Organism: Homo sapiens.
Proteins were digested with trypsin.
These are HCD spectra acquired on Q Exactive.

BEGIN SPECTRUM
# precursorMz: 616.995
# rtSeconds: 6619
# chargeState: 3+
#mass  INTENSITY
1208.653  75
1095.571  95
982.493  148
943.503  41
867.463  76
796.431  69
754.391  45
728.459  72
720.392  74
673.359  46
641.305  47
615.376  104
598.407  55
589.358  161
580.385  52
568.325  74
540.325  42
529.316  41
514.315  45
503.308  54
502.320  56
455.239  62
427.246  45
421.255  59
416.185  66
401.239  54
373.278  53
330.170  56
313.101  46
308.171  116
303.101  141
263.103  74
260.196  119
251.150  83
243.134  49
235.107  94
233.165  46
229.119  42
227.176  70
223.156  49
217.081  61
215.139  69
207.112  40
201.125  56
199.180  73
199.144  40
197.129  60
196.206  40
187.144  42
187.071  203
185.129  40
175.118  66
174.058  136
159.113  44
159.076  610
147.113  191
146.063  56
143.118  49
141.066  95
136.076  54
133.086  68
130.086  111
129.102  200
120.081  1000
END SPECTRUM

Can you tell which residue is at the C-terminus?
Lysine (K).

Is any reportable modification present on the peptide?
Yes, this peptide carries deamidation on N1.

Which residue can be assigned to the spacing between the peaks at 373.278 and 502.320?
Gap of 129.042 observed, consistent with residue mass 129.043 for glutamate (E).

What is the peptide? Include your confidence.
N[Deamidated]AFGLHLIDFMSEILK
Match probability: 98%

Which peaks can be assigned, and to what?
120.081	immonium F
129.102	y1-H2O
130.086	y1-NH3
147.113	y1
159.076	a2
187.071	b2
187.144	y3²⁺
199.180	internal-LI-CO
201.125	internal-ID-CO
215.139	internal-EI-CO
217.081	internal-SE
223.156	internal-LH-CO
227.176	internal-LI
229.119	internal-ID
235.107	internal-DF-CO
243.134	internal-EI
251.150	internal-LH
260.196	y2
263.103	internal-DF
308.171	internal-GLH
330.170	internal-SEI
373.278	y3
421.255	internal-GLHL
455.239	internal-FGLH
502.320	y4
589.358	y5
641.305	b6
673.359	y11²⁺
720.392	y6
754.391	b7
867.463	b8
982.493	b9
1095.571	y9
1208.653	y10

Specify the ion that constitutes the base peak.
The annotation at m/z 120.081 is immonium F, which stands for the immonium ion of phenylalanine.